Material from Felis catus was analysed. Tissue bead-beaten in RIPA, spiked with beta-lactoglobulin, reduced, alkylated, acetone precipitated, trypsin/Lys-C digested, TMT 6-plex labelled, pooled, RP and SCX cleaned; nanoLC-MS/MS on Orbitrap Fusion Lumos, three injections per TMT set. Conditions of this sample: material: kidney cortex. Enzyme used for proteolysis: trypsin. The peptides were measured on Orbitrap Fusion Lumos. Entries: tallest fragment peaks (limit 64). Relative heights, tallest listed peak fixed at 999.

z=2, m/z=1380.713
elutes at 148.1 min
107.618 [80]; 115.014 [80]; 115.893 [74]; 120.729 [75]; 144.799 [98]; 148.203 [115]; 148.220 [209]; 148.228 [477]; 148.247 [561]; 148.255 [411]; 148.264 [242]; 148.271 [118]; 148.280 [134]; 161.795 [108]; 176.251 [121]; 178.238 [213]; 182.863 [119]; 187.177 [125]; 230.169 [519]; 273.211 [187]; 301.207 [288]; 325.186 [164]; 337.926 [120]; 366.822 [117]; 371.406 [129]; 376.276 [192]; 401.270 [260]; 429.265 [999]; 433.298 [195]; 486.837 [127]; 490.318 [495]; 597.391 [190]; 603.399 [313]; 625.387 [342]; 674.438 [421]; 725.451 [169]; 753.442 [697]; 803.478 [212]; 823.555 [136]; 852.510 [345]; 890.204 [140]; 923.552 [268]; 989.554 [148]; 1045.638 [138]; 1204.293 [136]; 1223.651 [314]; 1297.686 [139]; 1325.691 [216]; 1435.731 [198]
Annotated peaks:
376.276 → y_1 +K[TMT6plex]
433.298 → y_2 +G
490.318 → y_3 +G
603.399 → y_4 +L
674.438 → y_5 +A
803.478 → y_6 +E
989.554 → y_7 +W
1223.651 → y_9 +SF
1435.731 → y_11 +PD
301.207 → b_1 +[TMT6plex]-A
429.265 → b_2 +Q
625.387 → b_4 +PV
753.442 → b_5 +Q
852.510 → b_6 +V
923.552 → b_7 +A
1325.691 → b_11
273.211 → a_1
401.270 → a_2
597.391 → a_4
725.451 → a_5
1297.686 → a_11
325.186 → QPV internal
230.169 → whole tag
First choice: [TMT6plex]-AQPVQVAEGSEPDSFWEALGGK[TMT6plex]
Conf.: 99%
Alternatives: none in contention
Modifications: a TMT 6/10/11-plex tag on the N-terminus and a TMT 6/10/11-plex tag on K22
Molecular formula: C118[13C]8H192N28[15N]2O39
Bonds covered: 15 of 21
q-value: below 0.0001
Observed mass: 2759.411 Da
Order taken from the database: P3-V4, E8-E11, P12-D13, S14-F15